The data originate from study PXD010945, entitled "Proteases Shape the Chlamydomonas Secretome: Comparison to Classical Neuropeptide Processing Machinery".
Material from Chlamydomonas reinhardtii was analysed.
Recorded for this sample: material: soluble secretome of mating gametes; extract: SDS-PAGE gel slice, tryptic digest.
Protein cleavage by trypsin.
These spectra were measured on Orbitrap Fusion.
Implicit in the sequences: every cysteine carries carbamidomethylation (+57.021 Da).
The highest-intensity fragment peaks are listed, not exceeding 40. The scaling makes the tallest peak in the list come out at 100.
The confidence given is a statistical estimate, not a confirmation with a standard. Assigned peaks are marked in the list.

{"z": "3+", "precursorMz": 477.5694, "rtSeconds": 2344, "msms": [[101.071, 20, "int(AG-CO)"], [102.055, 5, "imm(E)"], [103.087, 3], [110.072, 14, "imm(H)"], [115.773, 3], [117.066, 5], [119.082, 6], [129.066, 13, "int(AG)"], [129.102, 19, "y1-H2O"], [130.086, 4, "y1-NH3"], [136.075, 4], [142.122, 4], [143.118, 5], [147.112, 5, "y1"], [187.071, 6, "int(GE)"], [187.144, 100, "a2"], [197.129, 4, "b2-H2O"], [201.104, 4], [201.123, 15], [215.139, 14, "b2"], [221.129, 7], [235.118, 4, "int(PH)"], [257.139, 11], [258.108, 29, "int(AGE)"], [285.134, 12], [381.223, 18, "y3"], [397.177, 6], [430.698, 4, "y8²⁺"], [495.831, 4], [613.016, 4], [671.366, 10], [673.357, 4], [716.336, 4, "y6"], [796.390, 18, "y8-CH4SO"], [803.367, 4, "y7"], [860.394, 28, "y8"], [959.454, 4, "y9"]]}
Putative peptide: TIAGEVGSSTM[Oxidation]PHK
Estimated probability: 0.99
Mods: oxidation on M11
Protein match: Adenylosuccinate lyase (CHLRE_13g565450v5, A0A2K3CZ88)
Location: 351-364
Taxon: Chlamydomonas reinhardtii
Neutral mass: 1429.686 Da